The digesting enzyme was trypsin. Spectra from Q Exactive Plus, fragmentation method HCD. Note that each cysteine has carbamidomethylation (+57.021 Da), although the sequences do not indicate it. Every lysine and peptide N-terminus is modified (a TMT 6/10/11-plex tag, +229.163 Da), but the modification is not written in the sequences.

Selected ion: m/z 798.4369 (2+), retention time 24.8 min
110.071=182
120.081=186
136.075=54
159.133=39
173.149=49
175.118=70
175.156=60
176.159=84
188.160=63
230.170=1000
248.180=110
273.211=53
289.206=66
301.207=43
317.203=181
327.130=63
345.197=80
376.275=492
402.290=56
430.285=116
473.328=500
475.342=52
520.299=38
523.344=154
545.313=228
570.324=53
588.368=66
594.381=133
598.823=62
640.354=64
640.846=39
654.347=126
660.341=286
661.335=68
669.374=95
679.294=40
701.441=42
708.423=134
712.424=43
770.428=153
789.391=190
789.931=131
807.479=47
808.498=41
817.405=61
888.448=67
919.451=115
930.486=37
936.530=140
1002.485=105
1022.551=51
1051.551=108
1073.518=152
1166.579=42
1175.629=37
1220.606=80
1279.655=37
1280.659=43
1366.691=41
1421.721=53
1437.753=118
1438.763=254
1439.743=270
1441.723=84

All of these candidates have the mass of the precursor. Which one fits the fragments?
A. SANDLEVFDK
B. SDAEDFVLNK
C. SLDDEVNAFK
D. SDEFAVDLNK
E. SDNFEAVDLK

Best fit: C
b and y ion matches: 4 for A, 4 for B, 18 for C, 4 for D and 4 for E.

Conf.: secure, 99%
Fragment matches: 120.081 [imm(F)], 230.170 [cleaved tag], 289.206 [a1], 317.203 [b1], 376.275 [y1], 402.290 [a2], 430.285 [b2], 523.344 [y2], 545.313 [b3], 594.381 [y3], 660.341 [b4], 708.423 [y4], 789.391 [b5], 789.931 [parent-NH3²⁺], 807.479 [y5], 888.448 [b6], 936.530 [y6], 1002.485 [b7], 1051.551 [y7], 1073.518 [b8], 1166.579 [y8], 1220.606 [b9], 1279.655 [y9], 1280.659 [y9+i]